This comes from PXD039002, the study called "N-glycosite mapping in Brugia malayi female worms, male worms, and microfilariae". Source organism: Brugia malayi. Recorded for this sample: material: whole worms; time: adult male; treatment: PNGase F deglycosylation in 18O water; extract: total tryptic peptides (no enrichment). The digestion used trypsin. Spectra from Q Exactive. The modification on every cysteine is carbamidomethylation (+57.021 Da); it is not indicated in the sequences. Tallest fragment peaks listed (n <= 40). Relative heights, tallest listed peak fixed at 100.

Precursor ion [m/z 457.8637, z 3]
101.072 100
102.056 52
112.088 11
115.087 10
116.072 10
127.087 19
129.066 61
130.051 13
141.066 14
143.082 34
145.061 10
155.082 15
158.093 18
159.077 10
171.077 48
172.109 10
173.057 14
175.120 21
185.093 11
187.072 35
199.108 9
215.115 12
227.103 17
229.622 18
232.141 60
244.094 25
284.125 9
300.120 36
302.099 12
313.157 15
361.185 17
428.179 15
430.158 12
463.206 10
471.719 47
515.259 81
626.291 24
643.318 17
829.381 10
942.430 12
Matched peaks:
a2	101.07
imm(E)	102.06
imm(R-NH3)	112.09
GP-CO internal	127.09
b2	129.07
P(+15.99)G-CO internal	143.08
DG-CO internal	145.06
GP internal	155.08
y1-NH3	158.09
AD-CO internal	159.08
P(+15.99)G internal	171.08
DG internal	173.06
y1	175.12
AD internal	187.07
PE-CO internal	199.11
y2-NH3	215.12
PE internal	227.10
y4^2+	229.62
y2	232.14
b3	244.09
GPE internal	284.13
GEP(+15.99) internal	300.12
DGE internal	302.10
y6-H2O^2+	313.16
y3	361.19
P(+15.99)GEQ internal	428.18
b5	430.16
y9-NH3^2+	463.21
y9^2+	471.72
y5	515.26
y6-NH3	626.29
y6	643.32
y8	829.38
y9	942.43
Assignment: GADGEP(+15.99)GEQGPEGR
Confidence in the match: probable
Modified residues: oxidation on P6; Molecular formula: C53H82N18O25; Calculated monoisotopic mass: 1370.5699 Da; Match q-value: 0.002; Source protein: Bm2854 (Bm2854, A0A0K0J7S1); Protein positions: 237-250; Organism: Brugia malayi